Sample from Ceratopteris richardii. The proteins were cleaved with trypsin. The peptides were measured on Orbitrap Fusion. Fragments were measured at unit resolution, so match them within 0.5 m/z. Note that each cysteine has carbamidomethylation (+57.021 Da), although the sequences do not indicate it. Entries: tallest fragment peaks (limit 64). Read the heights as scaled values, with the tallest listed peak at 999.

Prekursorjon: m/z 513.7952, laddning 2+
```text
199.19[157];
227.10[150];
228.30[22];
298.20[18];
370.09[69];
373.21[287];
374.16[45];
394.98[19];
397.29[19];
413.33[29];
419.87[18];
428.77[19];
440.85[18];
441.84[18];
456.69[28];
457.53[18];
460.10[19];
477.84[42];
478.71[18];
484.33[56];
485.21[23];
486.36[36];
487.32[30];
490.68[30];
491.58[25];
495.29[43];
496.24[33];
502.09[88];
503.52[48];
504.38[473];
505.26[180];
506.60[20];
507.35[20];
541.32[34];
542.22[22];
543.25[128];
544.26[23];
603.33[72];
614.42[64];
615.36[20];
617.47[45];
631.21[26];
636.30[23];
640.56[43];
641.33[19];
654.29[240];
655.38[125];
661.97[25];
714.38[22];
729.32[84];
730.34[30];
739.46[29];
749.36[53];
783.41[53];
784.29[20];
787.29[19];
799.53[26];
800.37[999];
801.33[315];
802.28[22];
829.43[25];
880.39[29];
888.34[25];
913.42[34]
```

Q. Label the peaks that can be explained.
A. a2 = 199.19, b2 = 227.10, b3 = 298.20, y3 = 373.21, y3 isotope = 374.16, b4 = 413.33, b5 = 484.33, b5 isotope = 485.21, y4 = 486.36, prec-H2O++ = 504.38, b6 = 541.32, y5 = 543.25, y5 isotope = 544.26, y6 = 614.42, y6 isotope = 615.36, b7-H2O = 636.30, b7 = 654.29, b7 isotope = 655.38, y7 = 729.32, y7 isotope = 730.34, y8-NH3 = 783.41, y8-NH3 isotope = 784.29, y8 = 800.37, y8 isotope = 801.33, b9 = 880.39, y9 = 913.42

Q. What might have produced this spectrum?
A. LIADAGIPEK (almost certain)